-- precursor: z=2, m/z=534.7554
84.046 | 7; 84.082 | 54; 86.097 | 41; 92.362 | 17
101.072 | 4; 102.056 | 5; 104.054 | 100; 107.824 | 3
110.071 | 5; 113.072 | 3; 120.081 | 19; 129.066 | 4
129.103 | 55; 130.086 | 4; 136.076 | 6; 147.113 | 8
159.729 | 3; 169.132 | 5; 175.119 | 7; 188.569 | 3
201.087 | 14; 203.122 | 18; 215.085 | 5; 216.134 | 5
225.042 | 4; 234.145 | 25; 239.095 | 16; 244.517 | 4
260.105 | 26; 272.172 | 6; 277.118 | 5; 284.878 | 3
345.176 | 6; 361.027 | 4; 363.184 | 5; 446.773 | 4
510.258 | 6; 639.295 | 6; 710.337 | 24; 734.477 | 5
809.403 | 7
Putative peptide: AGMVAEFESK
Reliability: 99%
PTMs: none; Molecular formula: C46H73N11O16S; Monoisotopic mass: 1067.4957 Da; Precursor error: +0.5 ppm; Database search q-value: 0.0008; Source protein: ATP synthase subunit d, mitochondrial (ATP5H, C0H715); Measured neutral mass: 1067.496 Da
Ion assignments:
ion	m/z
M immonium	104.054
y1-H2O	129.103
K-NH3 immonium	84.082
b3	260.105
y2	234.145
y6	710.337
F immonium	120.081
int. AE	201.087
y1	147.113
y7	809.403
E-H2O immonium	84.046
y4	510.258
y3-H2O	345.176
y5	639.295
y3	363.184
E immonium	102.056
y2-H2O	216.134
int. EF	277.118
y1-NH3	130.086
a2	101.072
b2	129.066

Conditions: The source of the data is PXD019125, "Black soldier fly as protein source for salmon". The sample originates from Salmo salar. The study tested how diets with graded levels of black soldier fly larvae meal or paste, replacing part of the protein of a fishmeal and plant protein control diet, affect gut health, immune response and the skin mucus proteome of pre-smolt Atlantic salmon. Seven diets (two controls, three larvae meal levels, two larvae paste levels) were fed to triplicate tanks for seven weeks, and skin mucus from three fish per diet was analysed by label-free proteomics. Sample details: material: skin mucus; time: 7 weeks of feeding. Digestion protease: trypsin. Instrument: Q Exactive; fragmentation: HCD.